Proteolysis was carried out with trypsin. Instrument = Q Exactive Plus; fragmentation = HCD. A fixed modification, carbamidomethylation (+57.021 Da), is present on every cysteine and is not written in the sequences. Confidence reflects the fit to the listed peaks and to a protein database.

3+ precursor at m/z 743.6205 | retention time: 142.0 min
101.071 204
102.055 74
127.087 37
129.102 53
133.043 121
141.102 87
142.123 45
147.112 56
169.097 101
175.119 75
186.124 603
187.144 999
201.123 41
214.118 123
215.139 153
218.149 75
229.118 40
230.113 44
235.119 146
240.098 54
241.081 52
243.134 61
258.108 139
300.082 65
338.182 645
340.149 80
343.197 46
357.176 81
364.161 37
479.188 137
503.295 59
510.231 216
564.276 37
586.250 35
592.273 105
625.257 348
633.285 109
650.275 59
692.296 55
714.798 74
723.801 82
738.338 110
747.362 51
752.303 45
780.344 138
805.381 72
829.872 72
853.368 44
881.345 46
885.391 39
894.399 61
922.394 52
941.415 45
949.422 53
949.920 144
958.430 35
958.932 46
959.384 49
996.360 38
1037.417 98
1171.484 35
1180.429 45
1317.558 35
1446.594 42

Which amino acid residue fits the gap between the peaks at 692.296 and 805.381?
The step is 113.085; leucine or isoleucine (L/I) has residue mass 113.084 and matches it.

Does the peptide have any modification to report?
Yes, the peptide carries phosphorylation on S11.

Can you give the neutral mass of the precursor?
A neutral mass of 2227.840 Da follows from (m/z − 1.00728) × 3.

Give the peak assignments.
{"y2": 338.182, "a2": 186.124, "y5": 625.257, "y4": 510.231, "int. PHED": 479.188, "b2": 214.118, "immonium C(cam)": 133.043, "y6": 738.338, "int. PHEDI": 592.273, "y9-H3PO4": 1037.417, "y1": 175.119, "immonium E": 102.055, "b7": 805.381, "b6": 692.296, "y8-H3PO4": 922.394, "y16-H3PO4++": 959.384, "int. PHEDIC": 752.303, "y7": 853.368, "int. PHE": 364.161}

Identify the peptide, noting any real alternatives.
NVPHEDICEDS[Phospho]DIDGDYR
Chance of being right: 0.99

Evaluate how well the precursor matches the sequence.
The calculated m/z is 743.6195, so the error is +1.4 ppm.